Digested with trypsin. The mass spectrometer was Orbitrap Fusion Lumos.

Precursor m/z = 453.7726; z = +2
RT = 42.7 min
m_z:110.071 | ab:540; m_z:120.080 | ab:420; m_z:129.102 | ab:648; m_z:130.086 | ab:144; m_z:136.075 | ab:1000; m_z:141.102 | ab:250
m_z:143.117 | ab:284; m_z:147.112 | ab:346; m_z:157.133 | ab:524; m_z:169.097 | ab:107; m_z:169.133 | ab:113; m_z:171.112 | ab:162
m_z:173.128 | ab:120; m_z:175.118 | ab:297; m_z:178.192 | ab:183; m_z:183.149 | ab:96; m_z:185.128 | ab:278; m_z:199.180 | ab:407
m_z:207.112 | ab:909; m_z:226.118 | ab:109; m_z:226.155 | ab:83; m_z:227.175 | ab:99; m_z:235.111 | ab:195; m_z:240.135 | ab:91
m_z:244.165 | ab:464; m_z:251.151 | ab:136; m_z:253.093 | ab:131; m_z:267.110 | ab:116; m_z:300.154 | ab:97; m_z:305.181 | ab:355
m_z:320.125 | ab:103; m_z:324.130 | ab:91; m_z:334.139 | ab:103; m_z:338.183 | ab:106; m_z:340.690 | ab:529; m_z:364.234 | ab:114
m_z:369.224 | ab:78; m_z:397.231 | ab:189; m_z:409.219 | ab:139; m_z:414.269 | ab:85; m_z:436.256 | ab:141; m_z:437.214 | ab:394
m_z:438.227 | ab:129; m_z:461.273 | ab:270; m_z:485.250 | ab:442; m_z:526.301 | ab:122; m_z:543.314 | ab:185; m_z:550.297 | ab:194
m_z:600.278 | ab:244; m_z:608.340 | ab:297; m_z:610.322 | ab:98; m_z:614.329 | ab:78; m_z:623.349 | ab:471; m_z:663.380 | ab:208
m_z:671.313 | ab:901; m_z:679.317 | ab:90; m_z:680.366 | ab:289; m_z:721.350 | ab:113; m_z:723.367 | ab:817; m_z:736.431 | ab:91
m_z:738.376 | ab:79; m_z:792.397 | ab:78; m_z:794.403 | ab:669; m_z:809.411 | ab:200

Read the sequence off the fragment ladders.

The uncharged mass of the precursor at m/z 453.7726 (2+) is 905.531 Da.

The y ladder begins at 19.018 (water plus a proton) and is read from the C-terminus:
y1 147.112: +128.094 = K
y2 244.165: +97.053 = P
y4 414.269: +170.104 = tentatively A + V, or G + L/I, order unknown
y5 543.314: +129.045 = E
y6 680.366: +137.052 = H
From the last y ion up to MH+: 226.17 = maybe L/I + L/I

b series, N-terminal end first, starting from the mass of a proton (1.007):
b2 227.175: +226.168 = maybe L/I + L/I
b3 364.234: +137.059 = H
b 550.297: +186.063 = tentatively W, or A + D, or E + G, order unknown
b 663.380: +113.083 = L/I
Remainder from the last b ion to MH+ minus water: 225.15 = tentatively K + P, order unknown

Joining the ladders at b 550.297 and y 414.269: 57.02 = G

So far the sequence reads <gap 226.168>HEGLPK, with masses in place of the unread parts. I and L are not distinguished.

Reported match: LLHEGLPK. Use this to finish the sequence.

- LL: calculated 226.168, observed 226.168
Peptide mass: 905.533 Da (calculated).

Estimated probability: 0.99
Peak identities:
110.07	imm. H
129.10	y1-H2O
130.09	y1-NH3
147.11	y1
199.18	a2
226.16	y2-H2O
227.18	b2
244.17	y2
300.15	int(EGL)
324.13	int(HEG)
340.69	y6++
364.23	b3
397.23	y7++
414.27	y4
437.21	int(LHEG)
543.31	y5
550.30	b5
663.38	b6
680.37	y6